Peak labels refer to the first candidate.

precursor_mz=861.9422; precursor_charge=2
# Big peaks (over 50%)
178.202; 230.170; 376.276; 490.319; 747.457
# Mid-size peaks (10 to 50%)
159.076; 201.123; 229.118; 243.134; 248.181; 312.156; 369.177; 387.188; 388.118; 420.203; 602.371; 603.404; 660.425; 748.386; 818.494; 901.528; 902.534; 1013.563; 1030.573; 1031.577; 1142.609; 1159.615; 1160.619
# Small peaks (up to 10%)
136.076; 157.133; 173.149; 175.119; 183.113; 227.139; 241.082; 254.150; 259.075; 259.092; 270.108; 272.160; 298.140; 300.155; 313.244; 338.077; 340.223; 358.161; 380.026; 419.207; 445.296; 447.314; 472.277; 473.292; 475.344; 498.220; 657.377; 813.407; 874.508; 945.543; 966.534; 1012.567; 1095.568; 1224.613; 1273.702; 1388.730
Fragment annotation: y1 at 376.276, y2 at 490.319, y3 at 603.404, y4 at 660.425, y5 at 747.457, y6 at 818.494, b2 at 159.076, b3 at 272.160, b4 at 387.188, y2-NH3 at 473.292, y7-CH4SO at 901.528, y8-CH4SO at 1030.573, y9-CH4SO at 1159.615, b3-H2O at 254.150, b4-H2O at 369.177, internal-AID at 300.155, internal-DLE at 358.161, cleaved tag at 230.170, y7-CH4SO isotope at 902.534, y8-CH4SO isotope at 1031.577
Match: SAIDLEEM(ox)ASGLNK(tmt)
Certainty: 0.99
Lower-ranked matches: none
Molecular formula: C69[13C]4H124N17[15N]O27S; Precursor error: -0.6 ppm; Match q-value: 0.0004; Measured neutral mass: 1721.870 Da

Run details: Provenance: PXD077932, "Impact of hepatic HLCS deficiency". Species of origin: Mus musculus. The digestion used trypsin. The spectra come from Orbitrap Fusion Lumos, and fragmentation was by HCD.